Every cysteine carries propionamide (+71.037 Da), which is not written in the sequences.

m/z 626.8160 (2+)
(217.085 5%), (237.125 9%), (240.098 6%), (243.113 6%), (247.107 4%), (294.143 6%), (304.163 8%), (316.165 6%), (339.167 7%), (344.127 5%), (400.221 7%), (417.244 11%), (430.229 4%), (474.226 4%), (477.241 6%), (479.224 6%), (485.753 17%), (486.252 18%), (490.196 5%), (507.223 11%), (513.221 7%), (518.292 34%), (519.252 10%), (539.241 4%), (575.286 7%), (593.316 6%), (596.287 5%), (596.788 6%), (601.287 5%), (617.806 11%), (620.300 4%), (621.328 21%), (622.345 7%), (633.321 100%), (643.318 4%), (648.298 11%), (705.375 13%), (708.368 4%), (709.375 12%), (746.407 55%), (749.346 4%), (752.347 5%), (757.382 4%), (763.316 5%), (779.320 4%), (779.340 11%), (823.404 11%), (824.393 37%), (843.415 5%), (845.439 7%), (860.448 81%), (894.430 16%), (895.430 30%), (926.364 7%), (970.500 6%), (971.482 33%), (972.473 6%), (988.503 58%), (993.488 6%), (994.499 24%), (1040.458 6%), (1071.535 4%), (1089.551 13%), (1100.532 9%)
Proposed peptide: YTQNIDTLER, 99%
Mass error: +6.3 ppm; Matched intensity: 58%; Bonds covered: 8 of 9; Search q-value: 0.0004; Species: Homo sapiens; Specificity: one end was not made by the enzyme
Peak annotations:
633.321	y5
860.448	y7
988.503	y8
746.407	y6
518.292	y4
971.482	y8-NH3
486.252	y8-NH3^2
485.753	y8-H2O^2
1089.551	y9
507.223	b4
417.244	y3
617.806	parent-H2O^2
237.125	a2
304.163	y2
400.221	y3-NH3
479.224	a4
970.500	y8-H2O
490.196	b4-NH3
843.415	y7-NH3
620.300	b5
1071.535	y9-H2O
247.107	b2-H2O

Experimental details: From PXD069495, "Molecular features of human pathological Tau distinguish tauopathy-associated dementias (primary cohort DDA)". Organism: Homo sapiens. Sample conditions: material: cerebral cortex; clinical group: Alzheimer disease; extract: sarkosyl-insoluble fraction. The peptides result from digestion with trypsin. Tandem mass spectra were obtained on timsTOF Pro.